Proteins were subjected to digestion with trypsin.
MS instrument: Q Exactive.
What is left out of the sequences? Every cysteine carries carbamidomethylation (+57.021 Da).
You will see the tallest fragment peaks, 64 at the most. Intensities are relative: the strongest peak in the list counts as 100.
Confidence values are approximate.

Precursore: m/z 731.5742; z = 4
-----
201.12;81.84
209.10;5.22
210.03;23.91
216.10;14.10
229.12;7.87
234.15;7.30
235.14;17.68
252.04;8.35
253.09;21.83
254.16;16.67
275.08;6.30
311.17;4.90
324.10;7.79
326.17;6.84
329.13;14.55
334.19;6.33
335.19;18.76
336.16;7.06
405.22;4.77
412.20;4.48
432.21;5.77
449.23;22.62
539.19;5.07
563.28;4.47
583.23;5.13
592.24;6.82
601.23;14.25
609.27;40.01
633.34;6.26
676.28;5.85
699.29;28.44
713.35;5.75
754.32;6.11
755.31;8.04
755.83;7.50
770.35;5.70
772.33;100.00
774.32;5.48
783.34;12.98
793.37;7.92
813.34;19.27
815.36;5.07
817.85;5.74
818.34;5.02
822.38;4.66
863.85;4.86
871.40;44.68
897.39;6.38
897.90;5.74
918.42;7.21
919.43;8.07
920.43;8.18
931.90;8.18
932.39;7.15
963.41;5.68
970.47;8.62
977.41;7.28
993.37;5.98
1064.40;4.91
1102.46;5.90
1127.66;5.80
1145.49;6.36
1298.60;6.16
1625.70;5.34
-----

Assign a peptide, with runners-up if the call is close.
1. DLPVHACSYCGIHDPACVVYCNTSK [confident, 98%]

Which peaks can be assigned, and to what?
201.12 a2; 209.10 int HA; 216.10 int NT; 229.12 b2; 234.15 y2; 253.09 int HD; 275.08 int CN; 324.10 int YC; 326.17 b3; 329.13 int PAC; 334.19 int PVH; 335.19 y3; 432.21 y4-17; 449.23 y4; 539.19 int YCNT; 592.24 y5-17; 609.27 y5; 633.34 b6; 754.32 y6-18; 755.31 y6-17; 755.83 b13(2+); 772.33 y6; 793.37 b7; 813.34 b14(2+); 871.40 y7; 897.39 b16(2+); 931.90 y16-18(2+); 932.39 y16-17(2+); 970.47 y8; 977.41 b17(2+); 1298.60 y11; 1625.70 b14

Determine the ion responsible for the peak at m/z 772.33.
The identity of the m/z 772.33 peak is y6: the last 6 residues (YCNTSK), charge 1+.